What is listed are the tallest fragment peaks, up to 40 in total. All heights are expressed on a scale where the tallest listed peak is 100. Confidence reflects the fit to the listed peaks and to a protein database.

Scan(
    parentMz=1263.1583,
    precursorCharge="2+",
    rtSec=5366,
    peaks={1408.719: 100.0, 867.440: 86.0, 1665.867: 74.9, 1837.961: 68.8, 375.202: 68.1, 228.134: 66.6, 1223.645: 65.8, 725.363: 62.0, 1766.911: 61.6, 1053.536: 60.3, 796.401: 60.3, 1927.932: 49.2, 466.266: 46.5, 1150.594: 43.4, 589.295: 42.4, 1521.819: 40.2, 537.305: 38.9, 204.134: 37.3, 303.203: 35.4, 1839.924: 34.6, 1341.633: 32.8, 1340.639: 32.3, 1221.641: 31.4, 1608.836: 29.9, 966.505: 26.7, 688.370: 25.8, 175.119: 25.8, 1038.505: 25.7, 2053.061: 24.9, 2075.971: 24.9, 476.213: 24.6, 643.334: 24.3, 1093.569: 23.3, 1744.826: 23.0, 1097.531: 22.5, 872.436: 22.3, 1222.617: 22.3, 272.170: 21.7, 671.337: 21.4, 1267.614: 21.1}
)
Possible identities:
1. LNFVDVATGSLGQGLSVAAGMAYVGK, high
Modified residues: none
Matched intensity: 69%
Backbone bonds with an ion: 19 of 25
Protein match: transketolase (100115215, A0A7M7G1J0)
Location: 115-140
Precursor neutral mass: 2524.302 Da
Order not fixed by the main ion series: L1-N2, V4-D5, G12-Q13, G14-L15, G20-M21, G25-K26
Fragment ions: y15 (1408.72) | y9 (867.44) | y18 (1665.87) | y20 (1837.96) | b3 (375.20) | b2 (228.13) | y13 (1223.65) | y7 (725.36) | y19 (1766.91) | y11 (1053.54) | y8 (796.40) | y4 (466.27) | b5 (589.30) | y16 (1521.82) | y5 (537.31) | y2 (204.13) | y3 (303.20) | y17 (1608.84) | y10 (966.51) | b6 (688.37) | internal NFVD (476.21) | b6-NH3 (671.34)

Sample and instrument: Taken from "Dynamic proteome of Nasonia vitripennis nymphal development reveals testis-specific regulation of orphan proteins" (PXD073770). The sample is from Nasonia vitripennis. Protein cleavage by trypsin. Which instrument? Q Exactive HF.